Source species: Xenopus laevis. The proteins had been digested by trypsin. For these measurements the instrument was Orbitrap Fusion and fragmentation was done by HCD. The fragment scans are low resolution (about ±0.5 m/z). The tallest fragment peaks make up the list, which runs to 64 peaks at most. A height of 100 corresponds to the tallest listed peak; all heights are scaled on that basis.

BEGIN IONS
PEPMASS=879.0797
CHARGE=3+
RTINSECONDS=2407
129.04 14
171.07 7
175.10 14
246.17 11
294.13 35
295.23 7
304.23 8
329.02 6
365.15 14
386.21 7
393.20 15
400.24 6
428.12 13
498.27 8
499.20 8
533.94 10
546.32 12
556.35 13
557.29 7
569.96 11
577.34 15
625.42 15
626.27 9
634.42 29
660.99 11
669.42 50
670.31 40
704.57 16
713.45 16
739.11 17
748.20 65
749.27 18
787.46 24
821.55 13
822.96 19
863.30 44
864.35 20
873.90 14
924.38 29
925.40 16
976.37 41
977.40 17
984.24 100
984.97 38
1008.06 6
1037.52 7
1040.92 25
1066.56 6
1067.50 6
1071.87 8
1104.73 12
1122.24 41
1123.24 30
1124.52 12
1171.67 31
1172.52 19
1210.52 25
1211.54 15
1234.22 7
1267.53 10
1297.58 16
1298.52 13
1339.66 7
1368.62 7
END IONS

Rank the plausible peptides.
VGHVTERTDASNASSFLDSDELER
Confidence in the match: very high, 99%

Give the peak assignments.
a2 = 129.04 | y1 = 175.10 | b3 = 294.13 | y2 = 304.23 | a4 = 365.15 | b4 = 393.20 | y3-17 = 400.24 | b9(2+) = 498.27 | b10(2+) = 533.94 | y4 = 546.32 | b11(2+) = 577.34 | b12-18(2+) = 625.42 | b12(2+) = 634.42 | b13-18(2+) = 660.99 | b13(2+) = 669.42 | b14(2+) = 713.45 | y6 = 748.20 | y6 13C = 749.27 | y7 = 863.30 | y7 13C = 864.35 | y8 = 976.37 | b10 = 1066.56 | y19(2+) = 1071.87 | y20(2+) = 1122.24 | y21(2+) = 1171.67 | y10 = 1210.52 | y10 13C = 1211.54 | b12 = 1267.53 | y11 = 1297.58 | y11 13C = 1298.52 | y12 = 1368.62

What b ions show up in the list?
b3, b4, b9, b10, b11, b12, b13 and b14.

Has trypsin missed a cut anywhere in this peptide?
1, namely after R7.